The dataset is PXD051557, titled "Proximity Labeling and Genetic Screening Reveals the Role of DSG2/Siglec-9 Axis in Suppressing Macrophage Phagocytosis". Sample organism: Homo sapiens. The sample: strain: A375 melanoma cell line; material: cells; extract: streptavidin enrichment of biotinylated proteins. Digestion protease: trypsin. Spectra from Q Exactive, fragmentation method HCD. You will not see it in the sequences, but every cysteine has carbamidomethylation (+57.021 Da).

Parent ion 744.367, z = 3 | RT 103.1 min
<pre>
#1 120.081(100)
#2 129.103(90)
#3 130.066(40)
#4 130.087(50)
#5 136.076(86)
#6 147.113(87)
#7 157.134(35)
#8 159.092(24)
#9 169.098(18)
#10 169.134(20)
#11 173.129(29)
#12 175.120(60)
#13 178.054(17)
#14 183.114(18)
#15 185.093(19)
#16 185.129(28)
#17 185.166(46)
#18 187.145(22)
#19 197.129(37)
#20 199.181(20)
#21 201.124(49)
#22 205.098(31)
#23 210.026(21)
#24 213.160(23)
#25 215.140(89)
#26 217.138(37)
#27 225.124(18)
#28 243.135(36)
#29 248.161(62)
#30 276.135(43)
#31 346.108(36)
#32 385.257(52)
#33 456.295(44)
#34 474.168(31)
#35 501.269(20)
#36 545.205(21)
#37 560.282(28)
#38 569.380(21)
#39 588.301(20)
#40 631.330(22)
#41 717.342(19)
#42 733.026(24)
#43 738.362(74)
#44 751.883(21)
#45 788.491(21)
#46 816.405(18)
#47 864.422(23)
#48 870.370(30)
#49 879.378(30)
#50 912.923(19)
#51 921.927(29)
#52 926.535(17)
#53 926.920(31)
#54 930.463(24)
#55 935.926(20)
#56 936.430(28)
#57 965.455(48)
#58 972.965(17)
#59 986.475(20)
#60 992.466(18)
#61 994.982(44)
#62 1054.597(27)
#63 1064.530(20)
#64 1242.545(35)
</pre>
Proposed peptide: ELEDLEGYQNTIVAGSLITK plus a calcium ion in place of two protons (+37.947 Da), site not determined
Conf.: 40%
Fragment matches:
ion	m/z
y1-H2O	129.103
y1-NH3	130.087
Y immonium	136.076
y1	147.113
a2	215.140
b2-H2O	225.124
b2	243.135
y2	248.161
p-H2O+++	738.362
y8	788.491
y15++	816.405
y17++	930.463
y18-NH3++	986.475
y18++	994.982